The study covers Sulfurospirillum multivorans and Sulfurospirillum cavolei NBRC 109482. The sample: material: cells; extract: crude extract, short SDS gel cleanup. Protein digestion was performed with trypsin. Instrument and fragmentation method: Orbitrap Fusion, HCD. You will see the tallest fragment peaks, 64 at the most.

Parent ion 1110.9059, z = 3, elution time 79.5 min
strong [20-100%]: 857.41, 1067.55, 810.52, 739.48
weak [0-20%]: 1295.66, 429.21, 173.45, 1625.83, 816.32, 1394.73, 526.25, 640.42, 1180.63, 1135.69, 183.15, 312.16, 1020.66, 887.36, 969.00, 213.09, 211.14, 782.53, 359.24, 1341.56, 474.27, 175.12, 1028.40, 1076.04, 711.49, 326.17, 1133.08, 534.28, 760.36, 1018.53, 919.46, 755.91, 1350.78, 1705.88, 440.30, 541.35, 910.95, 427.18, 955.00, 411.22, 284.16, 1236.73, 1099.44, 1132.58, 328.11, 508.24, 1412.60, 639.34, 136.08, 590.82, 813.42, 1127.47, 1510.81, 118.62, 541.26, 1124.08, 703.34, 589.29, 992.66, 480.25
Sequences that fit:
#1 RLGITVVAPLDTNC[+57.0215]DPDVVDLPIPGNDDAIR - very high, 99%
Share of listed intensity explained: 89% | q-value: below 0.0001 | From protein: Small ribosomal subunit protein uS2 (rpsB, A0AA86AL40) | Location: 176-206 | Organism: Sulfurospirillum multivorans | Precursor neutral mass: 3329.696 Da
Fragment assignments: y1 175.12 | int PL-CO 183.15 | int PL 211.14 | int DP 213.09 | int PDV 312.16 | int PLD 326.17 | int DPD 328.11 | y3 359.24 | int PDVV 411.22 | int DPDV 427.18 | y8++ 429.21 | b4 440.30 | y4 474.27 | int PDVVD 526.25 | y10++ 534.28 | int PLDTN 541.26 | b5 541.35 | y5 589.29 | y11++ 590.82 | int PDVVDL 639.34 | b6 640.42 | y6 703.34 | a7 711.49 | b7 739.48 | b14++ 755.91 | y7 760.36 | a8 782.53 | b8 810.52 | b15++ 813.42 | y8 857.41 | y17++ 910.95 | b17++ 919.46 | b18++ 969.00 | a10 992.66 | b19++ 1018.53 | b10 1020.66 | y10 1067.55 | b20++ 1076.04 | b21-NH3++ 1124.08 | b21++ 1132.58 | b21++ isotope 1133.08 | b11 1135.69 | y11 1180.63 | b12 1236.73 | y12 1295.66 | b13 1350.78 | y13 1394.73 | b14 1510.81 | b15 1625.83 | y16 1705.88